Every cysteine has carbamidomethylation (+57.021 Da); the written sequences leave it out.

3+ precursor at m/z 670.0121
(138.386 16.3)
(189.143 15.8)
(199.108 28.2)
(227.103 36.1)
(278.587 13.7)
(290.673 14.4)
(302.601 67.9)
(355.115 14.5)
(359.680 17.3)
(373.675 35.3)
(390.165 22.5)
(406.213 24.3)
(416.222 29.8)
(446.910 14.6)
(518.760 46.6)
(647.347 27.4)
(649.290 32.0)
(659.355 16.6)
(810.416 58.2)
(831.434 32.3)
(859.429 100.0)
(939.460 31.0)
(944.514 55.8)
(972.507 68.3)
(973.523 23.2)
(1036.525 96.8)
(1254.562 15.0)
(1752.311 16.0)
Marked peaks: y3 (406.213) | y5 (647.347) | y6 (810.416) | y7 (939.460) | y8 (1036.525) | y8++ (518.760) | b5 (649.290) | b6++ (373.675) | b7 (859.429) | b8 (972.507) | y13-NH3++ (831.434) | a8 (944.514) | internal-PE-CO (199.108) | internal-PE (227.103) | internal-PEY (390.165)
Rank 1: AEERYPILPEYLQCVK
Estimated confidence: 0.99
PTMs: only the fixed ones
Elemental formula: C91H142N22O27S
Error: +0.5 ppm
Bonds covered: 8 of 15
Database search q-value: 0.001
From protein: Ovalbumin (SERPINB14, P01012)
Position in protein: 108-123

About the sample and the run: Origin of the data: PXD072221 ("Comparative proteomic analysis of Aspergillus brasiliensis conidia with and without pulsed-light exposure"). The sample comes from Aspergillus brasiliensis CBS 101740. Conditions of this sample: strain: CBS 101740; material: conidia; treatment: untreated control; dose: 0 J/cm2. The protease used was trypsin. The experiment used Q Exactive HF as its mass spectrometer.